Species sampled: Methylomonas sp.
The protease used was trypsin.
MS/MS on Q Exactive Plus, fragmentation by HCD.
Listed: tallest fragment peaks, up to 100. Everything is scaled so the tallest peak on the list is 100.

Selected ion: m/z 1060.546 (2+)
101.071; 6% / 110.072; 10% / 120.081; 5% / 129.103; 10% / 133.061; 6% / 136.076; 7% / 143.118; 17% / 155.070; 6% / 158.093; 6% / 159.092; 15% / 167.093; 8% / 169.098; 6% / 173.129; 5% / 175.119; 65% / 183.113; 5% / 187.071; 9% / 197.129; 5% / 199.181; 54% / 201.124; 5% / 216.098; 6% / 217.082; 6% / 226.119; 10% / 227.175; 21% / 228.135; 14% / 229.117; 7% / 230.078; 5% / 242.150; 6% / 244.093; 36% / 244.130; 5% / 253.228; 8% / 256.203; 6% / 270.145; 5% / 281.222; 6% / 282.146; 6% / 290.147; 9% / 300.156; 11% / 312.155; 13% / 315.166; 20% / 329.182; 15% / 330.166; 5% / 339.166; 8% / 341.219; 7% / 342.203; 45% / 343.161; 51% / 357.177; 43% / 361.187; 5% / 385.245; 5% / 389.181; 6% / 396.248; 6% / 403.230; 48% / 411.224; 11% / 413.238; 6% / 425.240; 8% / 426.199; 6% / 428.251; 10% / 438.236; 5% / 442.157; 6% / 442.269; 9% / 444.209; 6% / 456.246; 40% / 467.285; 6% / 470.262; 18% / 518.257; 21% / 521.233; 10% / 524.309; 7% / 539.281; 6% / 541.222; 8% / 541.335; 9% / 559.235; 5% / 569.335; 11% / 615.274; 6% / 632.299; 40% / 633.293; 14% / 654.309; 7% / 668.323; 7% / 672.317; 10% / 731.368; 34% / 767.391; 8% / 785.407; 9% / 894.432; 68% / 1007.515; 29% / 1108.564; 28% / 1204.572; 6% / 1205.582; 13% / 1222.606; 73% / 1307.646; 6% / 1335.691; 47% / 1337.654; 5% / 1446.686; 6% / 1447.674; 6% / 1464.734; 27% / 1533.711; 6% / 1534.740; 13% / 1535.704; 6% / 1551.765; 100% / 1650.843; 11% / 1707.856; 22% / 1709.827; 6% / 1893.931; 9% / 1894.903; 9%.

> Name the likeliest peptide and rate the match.
LIDAGVSEINTLYVNDLDR (confident)

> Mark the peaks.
[(136.076, "Imm-Y"), (158.093, "y1-NH3"), (175.119, "y1"), (187.071, "int DA"), (199.181, "a2"), (201.124, "int ID-CO"), (216.098, "int NT"), (217.082, "int SE"), (226.119, "int GVS-H2O"), (227.175, "b2"), (228.135, "int IN"), (229.117, "int ID"), (230.078, "int ND"), (244.093, "int DAG"), (244.130, "int GVS"), (290.147, "y2"), (300.156, "int IDA"), (312.155, "int SEI-H2O"), (315.166, "int AGVS"), (329.182, "int INT"), (330.166, "int SEI"), (339.166, "int EIN-H2O"), (342.203, "b3"), (343.161, "int NDL"), (357.177, "int EIN"), (385.245, "a4"), (403.230, "y3"), (413.238, "b4"), (442.269, "a5"), (444.209, "int SEIN"), (470.262, "b5"), (518.257, "y4"), (541.335, "a6"), (569.335, "b6"), (615.274, "y5-NH3"), (632.299, "y5"), (731.368, "y6"), (767.391, "b8-H2O"), (785.407, "b8"), (894.432, "y7"), (1007.515, "y8"), (1108.564, "y9"), (1205.582, "y10-NH3"), (1222.606, "y10"), (1335.691, "y11"), (1464.734, "y12"), (1534.740, "y13-NH3"), (1551.765, "y13"), (1650.843, "y14"), (1707.856, "y15"), (1893.931, "y17")]